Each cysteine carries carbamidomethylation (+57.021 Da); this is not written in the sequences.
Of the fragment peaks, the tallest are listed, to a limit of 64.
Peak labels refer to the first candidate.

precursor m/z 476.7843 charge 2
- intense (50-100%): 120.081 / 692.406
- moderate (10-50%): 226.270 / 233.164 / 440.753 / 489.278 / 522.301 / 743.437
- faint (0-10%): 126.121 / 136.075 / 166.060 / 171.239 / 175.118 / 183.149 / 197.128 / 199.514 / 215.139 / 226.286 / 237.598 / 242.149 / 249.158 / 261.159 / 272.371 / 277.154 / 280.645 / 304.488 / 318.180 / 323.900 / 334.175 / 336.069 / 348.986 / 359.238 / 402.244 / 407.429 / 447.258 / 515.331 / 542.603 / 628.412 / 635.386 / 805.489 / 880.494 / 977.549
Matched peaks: 175.118 y1; 359.238 y3; 522.301 y4; 635.386 y5; 692.406 y6; 805.489 y7; 261.159 b2; 318.180 b3; 233.164 a2; 249.158 internal LY-CO; 277.154 internal LY; 334.175 internal GLY; 447.258 internal IGLY; 120.081 F immonium; 136.075 Y immonium
Assignment: FIGLYLAR 0.99
Formula: C47H73N11O10 | Monoisotopic mass: 951.5542 Da | Explained intensity: 67% | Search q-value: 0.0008 | Protein match: 38 kDa ribosome-associated protein (Rap38, Q6Y682) | Location: 69-76

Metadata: Species in the dataset: Synechocystis sp. PCC 6803 and Chlamydomonas reinhardtii. The sample: extract: co-immunoprecipitation eluate, in-gel trypsin digest. Digestion protease: trypsin. Peptides were fragmented with HCD.